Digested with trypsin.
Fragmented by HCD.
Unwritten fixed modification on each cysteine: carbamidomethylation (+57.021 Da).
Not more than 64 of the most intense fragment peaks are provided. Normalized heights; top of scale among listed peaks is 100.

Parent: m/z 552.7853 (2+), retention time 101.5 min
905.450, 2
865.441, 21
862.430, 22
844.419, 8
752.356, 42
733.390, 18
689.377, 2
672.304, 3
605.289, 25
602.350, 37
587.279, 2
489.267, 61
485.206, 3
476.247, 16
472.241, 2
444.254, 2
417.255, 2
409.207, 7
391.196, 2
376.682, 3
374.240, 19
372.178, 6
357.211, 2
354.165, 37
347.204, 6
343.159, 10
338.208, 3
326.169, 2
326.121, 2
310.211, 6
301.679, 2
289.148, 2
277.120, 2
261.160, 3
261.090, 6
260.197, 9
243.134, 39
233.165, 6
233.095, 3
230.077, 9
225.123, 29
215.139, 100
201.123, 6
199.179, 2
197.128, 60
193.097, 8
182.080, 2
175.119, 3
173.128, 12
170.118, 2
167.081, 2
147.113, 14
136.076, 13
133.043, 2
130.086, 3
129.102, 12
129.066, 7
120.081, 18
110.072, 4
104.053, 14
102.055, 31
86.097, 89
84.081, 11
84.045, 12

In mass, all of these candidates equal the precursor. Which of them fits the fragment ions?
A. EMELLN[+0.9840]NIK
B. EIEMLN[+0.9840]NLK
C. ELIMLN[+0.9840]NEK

Candidate B. The matched b and y ions number 7 for A, 10 for B and 3 for C.

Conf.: 99%
Assignments: 147.11 is y1, 260.20 is y2, 374.24 is y3, 489.27 is y4, 602.35 is y5, 301.68 is y5++, 733.39 is y6, 862.43 is y7, 243.13 is b2, 372.18 is b3, 129.10 is y1-H2O, 130.09 is y1-NH3, 357.21 is y3-NH3, 472.24 is y4-NH3, 844.42 is y7-H2O, 225.12 is b2-H2O, 354.17 is b3-H2O, 485.21 is b4-H2O, 102.06 is a1, 215.14 is a2, 230.08 is internal-N[+0.9840]N, 233.10 is internal-EM-CO, 261.09 is internal-EM, 343.16 is internal-LN[+0.9840]N, 84.05 is imm. E-H2O, 84.08 is imm. K-NH3, 86.10 is imm. L/I, 104.05 is imm. M